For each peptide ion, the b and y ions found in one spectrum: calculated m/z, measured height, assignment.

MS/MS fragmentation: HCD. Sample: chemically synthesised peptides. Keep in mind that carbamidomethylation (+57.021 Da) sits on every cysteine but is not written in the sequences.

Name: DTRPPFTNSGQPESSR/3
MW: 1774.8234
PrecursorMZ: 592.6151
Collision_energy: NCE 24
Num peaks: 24
217.082 2 b2
288.143 38 y5++
349.183 4 y3
373.183 13 b3
408.206 4 b7++
465.227 3 b8++
470.236 1 b4
478.226 4 y4
508.743 15 b9++
537.254 11 b10++
575.278 100 y5
601.283 22 b11++
702.331 4 y13++
703.337 7 y6
714.357 11 b6
760.358 13 y7
780.382 2 y14++
815.405 9 b7
847.390 7 y8
929.448 9 b8
961.433 3 y9
1016.480 4 b9
1073.501 6 b10
1201.560 10 b11

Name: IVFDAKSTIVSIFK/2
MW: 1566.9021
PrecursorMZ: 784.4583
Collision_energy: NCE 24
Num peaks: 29
147.113 9 y1
213.160 22 b2
294.181 25 y2
360.228 5 b3
407.265 4 y3
475.255 10 b4
494.297 14 y4
546.292 11 b5
547.334 6 y10++
581.329 4 b11++
593.366 8 y5
604.848 11 y11++
674.387 6 b6
678.382 100 y12++
706.450 4 y6
727.916 20 y13++
761.419 5 b7
807.497 7 y7
862.467 4 b8
894.529 36 y8
975.551 4 b9
1022.624 17 y9
1074.619 6 b10
1093.662 16 y10
1161.651 7 b11
1208.688 11 y11
1274.735 7 b12
1355.757 17 y12
1421.804 1 b13

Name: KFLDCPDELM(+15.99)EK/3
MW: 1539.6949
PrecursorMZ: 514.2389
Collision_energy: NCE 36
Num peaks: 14
147.113 26 y1
268.641 4 y4++
276.155 29 y2
389.255 76 b3
423.191 83 y3
439.202 40 y7++
504.282 100 b4
536.275 74 y4
664.312 75 b5
665.317 99 y5
780.344 68 y6
876.392 17 b7
877.397 47 y7
1005.435 4 b8

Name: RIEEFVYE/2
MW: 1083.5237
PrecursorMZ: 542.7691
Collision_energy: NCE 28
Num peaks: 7
148.060 23 y1
311.124 50 y2
399.235 2 b3
528.278 7 b4
675.346 30 b5
774.414 100 b6
937.478 30 b7

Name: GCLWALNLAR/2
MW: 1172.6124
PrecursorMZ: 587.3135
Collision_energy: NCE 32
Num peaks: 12
175.119 17 y1
218.059 69 b2
246.156 7 y2
331.143 19 b3
359.240 6 y3
473.283 19 y4
517.223 7 b4
586.367 38 y5
588.260 4 b5
657.404 90 y6
843.484 100 y7
956.568 39 y8